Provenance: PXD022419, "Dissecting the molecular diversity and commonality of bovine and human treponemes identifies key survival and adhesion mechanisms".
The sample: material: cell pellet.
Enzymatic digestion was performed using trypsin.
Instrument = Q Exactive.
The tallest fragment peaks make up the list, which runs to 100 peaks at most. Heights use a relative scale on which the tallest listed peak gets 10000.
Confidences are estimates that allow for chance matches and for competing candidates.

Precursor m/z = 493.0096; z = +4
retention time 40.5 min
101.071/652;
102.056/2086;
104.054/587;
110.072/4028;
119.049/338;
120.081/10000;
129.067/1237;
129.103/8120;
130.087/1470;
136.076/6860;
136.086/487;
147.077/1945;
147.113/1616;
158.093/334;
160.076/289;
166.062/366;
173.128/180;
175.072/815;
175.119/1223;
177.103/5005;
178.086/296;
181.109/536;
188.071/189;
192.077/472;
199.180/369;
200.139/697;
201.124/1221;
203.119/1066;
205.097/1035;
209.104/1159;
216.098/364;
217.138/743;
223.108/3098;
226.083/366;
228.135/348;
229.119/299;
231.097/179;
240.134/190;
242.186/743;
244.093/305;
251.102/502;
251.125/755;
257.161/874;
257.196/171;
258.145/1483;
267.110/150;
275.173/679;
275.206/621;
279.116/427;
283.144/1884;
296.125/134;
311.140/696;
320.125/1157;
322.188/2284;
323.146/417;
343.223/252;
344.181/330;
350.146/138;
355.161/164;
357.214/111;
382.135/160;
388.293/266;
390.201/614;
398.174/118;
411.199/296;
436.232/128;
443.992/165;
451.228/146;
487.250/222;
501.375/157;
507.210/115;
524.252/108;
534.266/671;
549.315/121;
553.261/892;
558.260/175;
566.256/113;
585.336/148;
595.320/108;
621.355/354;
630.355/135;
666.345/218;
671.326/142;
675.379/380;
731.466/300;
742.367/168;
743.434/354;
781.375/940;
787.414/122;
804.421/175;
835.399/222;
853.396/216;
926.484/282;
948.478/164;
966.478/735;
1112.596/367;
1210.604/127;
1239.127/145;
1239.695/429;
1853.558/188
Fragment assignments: [(147.11, "y1"), (275.21, "y2"), (388.29, "y3"), (501.38, "y4"), (731.47, "y6"), (1112.60, "y9"), (175.07, "b2"), (129.10, "y1-H2O"), (130.09, "y1-NH3"), (257.20, "y2-H2O"), (320.13, "b3-H2O"), (147.08, "a2"), (344.18, "internal TEL"), (357.21, "internal LKD"), (382.14, "internal DEH"), (398.17, "internal SYF"), (102.06, "imm. E"), (104.05, "imm. M"), (110.07, "imm. H"), (120.08, "imm. F"), (136.08, "imm. Y")]
Interpretation: SSYFMLKDEHTELLKK
How sure: high, 90%
Modified residues: none; Formula: C89H141N21O27S; Monoisotopic mass: 1968.0026 Da; Backbone bonds with an ion: 7 of 15; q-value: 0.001; Precursor neutral mass: 1968.009 Da
Probable second peptide in the scan: AHNLIAIAHPDFR/3 at m/z 492.27, with y1 175.12, b2 209.10, y2 322.19, b3 323.15, b4 436.23, y4 534.27, b5 549.32, y5 671.33, y6 742.37, y8 926.48